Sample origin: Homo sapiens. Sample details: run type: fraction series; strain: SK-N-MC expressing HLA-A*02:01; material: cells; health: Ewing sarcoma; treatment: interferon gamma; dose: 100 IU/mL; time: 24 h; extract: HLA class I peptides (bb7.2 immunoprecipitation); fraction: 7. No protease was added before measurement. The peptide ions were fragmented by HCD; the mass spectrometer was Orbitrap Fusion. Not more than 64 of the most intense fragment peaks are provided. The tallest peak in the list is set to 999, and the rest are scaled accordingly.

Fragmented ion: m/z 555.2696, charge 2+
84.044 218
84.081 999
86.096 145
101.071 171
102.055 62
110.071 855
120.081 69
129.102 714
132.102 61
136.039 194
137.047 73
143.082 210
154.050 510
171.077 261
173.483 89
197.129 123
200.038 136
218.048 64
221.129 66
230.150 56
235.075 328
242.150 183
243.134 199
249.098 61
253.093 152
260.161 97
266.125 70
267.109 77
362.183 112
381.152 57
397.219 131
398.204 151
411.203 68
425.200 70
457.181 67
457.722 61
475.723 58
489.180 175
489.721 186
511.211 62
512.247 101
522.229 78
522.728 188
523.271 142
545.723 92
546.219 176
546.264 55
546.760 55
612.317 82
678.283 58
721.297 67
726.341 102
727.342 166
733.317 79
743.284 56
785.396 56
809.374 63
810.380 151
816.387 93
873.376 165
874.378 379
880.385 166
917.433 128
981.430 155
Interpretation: KTFSTM(ox)HEL (0.99)
Mods: oxidation on M6
Theoretical neutral mass: 1108.5223 Da
Explained intensity: 39%
Bond coverage: 6 of 8
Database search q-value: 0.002
Residues the ladder does not order: S4-M6
Peak identities:
ion	m/z
Imm-E-H2O	84.044
Imm-K-NH3	84.081
Imm-L/I	86.096
Imm-E	102.055
Imm-H	110.071
Imm-F	120.081
y1	132.102
b2	230.150
y2-H2O	243.134
y3	398.204
b7++	425.200
b8++	489.721
precursor-CH4SO++	523.271
precursor-H2O++	546.264
precursor-NH3++	546.760
y6	733.317
b7-CH4SO	785.396
y7-CH4SO	816.387
y7	880.385
y8-CH4SO	917.433
y8	981.430